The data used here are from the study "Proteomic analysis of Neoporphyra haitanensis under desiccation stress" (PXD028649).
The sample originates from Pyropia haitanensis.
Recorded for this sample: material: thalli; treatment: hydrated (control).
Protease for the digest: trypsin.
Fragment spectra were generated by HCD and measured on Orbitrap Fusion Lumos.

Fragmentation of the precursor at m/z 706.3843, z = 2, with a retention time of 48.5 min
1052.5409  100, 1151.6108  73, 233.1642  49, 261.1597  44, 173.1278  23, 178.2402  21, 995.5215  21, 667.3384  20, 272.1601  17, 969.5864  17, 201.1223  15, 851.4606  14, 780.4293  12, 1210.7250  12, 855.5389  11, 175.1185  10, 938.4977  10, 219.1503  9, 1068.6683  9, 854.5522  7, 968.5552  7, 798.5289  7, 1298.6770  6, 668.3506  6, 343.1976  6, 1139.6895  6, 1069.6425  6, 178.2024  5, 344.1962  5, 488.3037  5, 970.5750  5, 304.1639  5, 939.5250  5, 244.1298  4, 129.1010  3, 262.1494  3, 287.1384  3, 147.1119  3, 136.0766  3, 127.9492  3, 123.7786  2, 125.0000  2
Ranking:
#1 IFVGGSAISYLER (prob. 0.99)
Modifications: none | Calculated monoisotopic mass: 1410.7507 Da | Matched intensity: 72% | Cleavages seen: 10 of 12 | Order taken from the database: S9-Y10
Matched peaks: imm. Y 136.0766 | IS-CO internal 173.1278 | y1 175.1185 | IS internal 201.1223 | a2 233.1642 | b2 261.1597 | SAI internal 272.1601 | y2-NH3 287.1384 | y2 304.1639 | y5 667.3384 | y6 780.4293 | y7 851.4606 | y8 938.4977 | b10 995.5215 | y10 1052.5409 | y11 1151.6108 | y12 1298.6770